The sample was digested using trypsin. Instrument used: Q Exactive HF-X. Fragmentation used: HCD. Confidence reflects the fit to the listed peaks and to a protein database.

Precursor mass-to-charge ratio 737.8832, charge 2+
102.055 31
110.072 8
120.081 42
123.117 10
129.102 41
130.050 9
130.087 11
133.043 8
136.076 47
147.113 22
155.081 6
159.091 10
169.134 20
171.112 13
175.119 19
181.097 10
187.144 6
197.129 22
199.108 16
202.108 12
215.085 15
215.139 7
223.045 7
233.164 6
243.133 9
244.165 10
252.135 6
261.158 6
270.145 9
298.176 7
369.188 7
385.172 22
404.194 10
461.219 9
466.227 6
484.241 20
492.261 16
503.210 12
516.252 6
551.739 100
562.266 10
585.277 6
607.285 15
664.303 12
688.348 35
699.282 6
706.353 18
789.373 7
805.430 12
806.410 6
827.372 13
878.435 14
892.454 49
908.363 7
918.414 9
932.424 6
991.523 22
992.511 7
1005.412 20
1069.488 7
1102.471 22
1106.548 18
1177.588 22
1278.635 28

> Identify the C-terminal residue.
R, that is, arginine.

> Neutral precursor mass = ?
The m/z less the proton mass (1.00728), all multiplied by 2, is 1473.752 Da.

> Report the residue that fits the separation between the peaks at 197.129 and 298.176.
Subtraction gives 101.047, which matches the residue mass of threonine (T) (101.048).

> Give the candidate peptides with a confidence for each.
VPTADVSVVDLTCR (0.99)

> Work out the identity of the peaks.
a2 at 169.134, y1 at 175.119, b2 at 197.129, internal-PTA-H2O at 252.135, internal-PTA at 270.145, b3 at 298.176, internal-PTAD at 385.172, b5-H2O at 466.227, b5 at 484.241, y4 at 492.261, y5 at 607.285, y13^2+ at 688.348, y6 at 706.353, y7 at 805.430, y8 at 892.454, y9 at 991.523, y10 at 1106.548, y11 at 1177.588, y12 at 1278.635

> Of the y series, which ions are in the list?
y1, y4, y5, y6, y7, y8, y9, y10, y11, y12 and y13.